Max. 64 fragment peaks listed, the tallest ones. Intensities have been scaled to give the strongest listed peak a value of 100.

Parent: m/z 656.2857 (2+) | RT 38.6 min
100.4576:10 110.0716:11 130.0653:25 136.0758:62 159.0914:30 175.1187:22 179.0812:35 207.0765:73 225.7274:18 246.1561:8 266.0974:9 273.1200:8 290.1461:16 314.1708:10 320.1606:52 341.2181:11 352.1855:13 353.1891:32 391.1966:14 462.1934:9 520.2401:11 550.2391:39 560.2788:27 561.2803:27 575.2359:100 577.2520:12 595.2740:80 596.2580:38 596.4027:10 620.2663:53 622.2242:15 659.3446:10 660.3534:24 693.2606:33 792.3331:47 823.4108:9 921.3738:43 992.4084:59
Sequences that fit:
* [+43.0058]-YLAEVAC[+57.0215]GDDR (prob. 0.90)
Error: +0.6 ppm
Intensity explained: 46%
Peak annotations: [(136.0758, "imm. Y"), (175.1187, "y1+"), (179.0812, "a1+"), (207.0765, "b1+"), (273.1200, "y2-NH3+"), (290.1461, "y2+"), (314.1708, "internal-LAE"), (320.1606, "b2+"), (391.1966, "b3+"), (462.1934, "y4+"), (520.2401, "b4+"), (622.2242, "y5+"), (693.2606, "y6+"), (792.3331, "y7+"), (921.3738, "y8+"), (992.4084, "y9+")]

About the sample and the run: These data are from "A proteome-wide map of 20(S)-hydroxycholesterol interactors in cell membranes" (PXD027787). The sample material stems from Mus musculus. The sample: strain: NIH3T3; material: cell lysate; extract: biotinylated 20(S)-hydroxycholesterol probe pulldown. The digestion used trypsin. Fragmentation mode: HCD.